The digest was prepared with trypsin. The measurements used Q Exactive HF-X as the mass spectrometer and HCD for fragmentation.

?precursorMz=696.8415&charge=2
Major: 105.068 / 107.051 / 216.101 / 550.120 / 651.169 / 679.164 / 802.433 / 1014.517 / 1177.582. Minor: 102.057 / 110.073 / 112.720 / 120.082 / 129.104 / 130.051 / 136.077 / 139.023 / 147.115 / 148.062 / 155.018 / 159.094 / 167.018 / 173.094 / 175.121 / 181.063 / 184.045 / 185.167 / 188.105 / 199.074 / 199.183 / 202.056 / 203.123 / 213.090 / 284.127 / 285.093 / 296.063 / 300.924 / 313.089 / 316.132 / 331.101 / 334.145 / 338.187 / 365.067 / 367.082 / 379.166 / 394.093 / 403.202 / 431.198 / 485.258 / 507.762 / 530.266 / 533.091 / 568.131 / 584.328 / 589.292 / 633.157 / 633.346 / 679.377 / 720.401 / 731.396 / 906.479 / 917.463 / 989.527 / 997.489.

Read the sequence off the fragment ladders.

With m/z 696.8415 and charge 2+, the precursor has a neutral mass of 1391.668 Da.

The y ladder begins at 19.018 (water plus a proton) and is read from the C-terminus:
y1 175.121: +156.103 = R
y2 338.187: +163.066 = Y
y3 485.258: +147.071 = F
y4 584.328: +99.070 = V
y5 731.396: +147.068 = F
y6 802.433: +71.037 = A
y7 917.463: +115.030 = D
y8 1014.517: +97.054 = P
y9 1177.582: +163.065 = Y
Final y -> MH+: 215.09 = a gap consistent with N + T, or Q + S

b ladder, read from the N-terminal end, beginning with a proton (1.007):
b2 216.101: +215.094 = a gap consistent with N + T, or Q + S
b3 379.166: +163.065 = Y

These steps get as far as <215.094>YPDAFVFYR, leaving the gaps open.

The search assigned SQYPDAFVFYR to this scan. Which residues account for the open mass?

SQ accounts for the 215.094 gap (calc. 215.091).
Calculated mass 1391.651 Da; observed 1391.668 Da.

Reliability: 99%
Labelled peaks: 175.12 is y1; 338.19 is y2; 485.26 is y3; 584.33 is y4; 731.40 is y5; 802.43 is y6; 917.46 is y7; 1014.52 is y8; 507.76 is y8^2; 1177.58 is y9; 589.29 is y9^2; 216.10 is b2; 379.17 is b3; 997.49 is y8-NH3; 199.07 is b2-NH3; 188.11 is a2; 213.09 is PD internal; 284.13 is PDA internal; 334.15 is DAF internal; 431.20 is PDAF internal; 530.27 is PDAFV internal; 120.08 is immonium F; 136.08 is immonium Y